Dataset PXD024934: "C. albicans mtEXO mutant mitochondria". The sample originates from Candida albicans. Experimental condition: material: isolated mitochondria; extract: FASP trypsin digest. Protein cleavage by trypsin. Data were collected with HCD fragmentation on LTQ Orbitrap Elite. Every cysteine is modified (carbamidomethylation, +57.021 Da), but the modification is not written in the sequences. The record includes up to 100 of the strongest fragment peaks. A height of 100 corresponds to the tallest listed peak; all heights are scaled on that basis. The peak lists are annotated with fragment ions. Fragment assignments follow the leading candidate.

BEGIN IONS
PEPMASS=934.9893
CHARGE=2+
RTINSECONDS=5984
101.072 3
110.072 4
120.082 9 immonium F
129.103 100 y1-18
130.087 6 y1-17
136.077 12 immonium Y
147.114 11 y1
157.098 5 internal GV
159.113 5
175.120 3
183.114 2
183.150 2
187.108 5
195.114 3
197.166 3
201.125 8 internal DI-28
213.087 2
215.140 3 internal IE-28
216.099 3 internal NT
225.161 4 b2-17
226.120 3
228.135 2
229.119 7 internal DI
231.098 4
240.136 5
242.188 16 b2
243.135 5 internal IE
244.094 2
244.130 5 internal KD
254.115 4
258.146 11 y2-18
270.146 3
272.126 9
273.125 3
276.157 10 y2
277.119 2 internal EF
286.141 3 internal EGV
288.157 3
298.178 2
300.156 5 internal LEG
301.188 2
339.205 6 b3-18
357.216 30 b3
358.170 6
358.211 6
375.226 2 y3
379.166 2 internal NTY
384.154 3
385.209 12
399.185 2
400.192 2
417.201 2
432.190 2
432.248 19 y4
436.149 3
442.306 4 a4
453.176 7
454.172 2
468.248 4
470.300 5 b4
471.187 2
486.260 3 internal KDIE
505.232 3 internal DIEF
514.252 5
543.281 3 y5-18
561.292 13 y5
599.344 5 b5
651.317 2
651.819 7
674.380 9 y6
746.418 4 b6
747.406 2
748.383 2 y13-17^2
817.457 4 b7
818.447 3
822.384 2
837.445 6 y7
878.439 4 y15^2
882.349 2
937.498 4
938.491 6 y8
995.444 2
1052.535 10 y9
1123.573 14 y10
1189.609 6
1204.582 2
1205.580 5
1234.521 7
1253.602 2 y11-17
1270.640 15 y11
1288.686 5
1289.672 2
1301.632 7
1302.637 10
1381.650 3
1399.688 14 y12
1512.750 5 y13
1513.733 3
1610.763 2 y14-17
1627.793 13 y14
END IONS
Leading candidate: LKDIEFANTYLEGVEK
Assignment confidence: 0.99
Chemical formula: C85H133N19O28 | Mass error: +3.9 ppm | Explained intensity: 68% | Backbone bonds with an ion: 15 of 15 | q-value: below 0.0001